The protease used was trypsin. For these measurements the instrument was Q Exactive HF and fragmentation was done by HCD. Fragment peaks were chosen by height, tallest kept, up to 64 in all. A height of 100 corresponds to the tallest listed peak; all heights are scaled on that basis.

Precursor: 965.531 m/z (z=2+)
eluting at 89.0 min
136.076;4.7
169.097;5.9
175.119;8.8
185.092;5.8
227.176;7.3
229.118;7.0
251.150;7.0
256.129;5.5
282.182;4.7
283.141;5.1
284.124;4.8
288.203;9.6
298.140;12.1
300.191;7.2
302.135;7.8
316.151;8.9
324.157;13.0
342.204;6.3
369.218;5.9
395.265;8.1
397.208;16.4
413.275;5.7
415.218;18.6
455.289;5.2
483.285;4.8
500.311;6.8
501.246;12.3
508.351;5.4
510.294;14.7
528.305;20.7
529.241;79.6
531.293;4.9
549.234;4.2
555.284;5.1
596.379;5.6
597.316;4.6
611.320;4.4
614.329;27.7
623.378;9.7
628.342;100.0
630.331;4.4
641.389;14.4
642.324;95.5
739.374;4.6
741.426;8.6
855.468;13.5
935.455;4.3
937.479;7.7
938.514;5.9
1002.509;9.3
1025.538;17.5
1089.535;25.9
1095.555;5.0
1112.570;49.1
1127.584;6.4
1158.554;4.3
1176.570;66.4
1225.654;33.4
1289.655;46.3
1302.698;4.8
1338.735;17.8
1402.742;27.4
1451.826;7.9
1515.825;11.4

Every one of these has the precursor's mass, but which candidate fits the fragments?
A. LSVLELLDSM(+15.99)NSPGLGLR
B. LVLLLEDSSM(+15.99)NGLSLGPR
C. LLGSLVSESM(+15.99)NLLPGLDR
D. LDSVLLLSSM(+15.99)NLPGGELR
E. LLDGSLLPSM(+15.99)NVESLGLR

LDSVLLLSSM(+15.99)NLPGGELR (D). b and y ions that find a matching peak: 4 for A, 1 for B, 2 for C, 18 for D and 4 for E.

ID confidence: strong
Matched peaks: 175.119 y1 +R | 288.203 y2 +L | 531.293 y5 +GGE | 628.342 y6 +P | 741.426 y7 +L | 855.468 y8 +N | 1002.509 y9 +M(+15.99) | 1089.535 y10 +S | 1176.570 y11 +S | 1289.655 y12 +L | 1402.742 y13 +L | 1515.825 y14 +L | 229.118 b2 +LD | 316.151 b3 +S | 415.218 b4 +V | 528.305 b5 +L | 641.389 b6 +L | 1302.698 b12 | 611.320 y6-NH3 | 1025.538 y10-CH4SO | 1112.570 y11-CH4SO | 1158.554 y11-H2O | 1225.654 y12-CH4SO | 1338.735 y13-CH4SO | 1451.826 y14-CH4SO | 298.140 b3-H2O | 397.208 b4-H2O | 510.294 b5-H2O | 623.378 b6-H2O | 500.311 a5 | 227.176 int LL | 282.182 int SVL-H2O | 284.124 int DSV-H2O | 300.191 int SVL | 302.135 int DSV | 413.275 int SVLL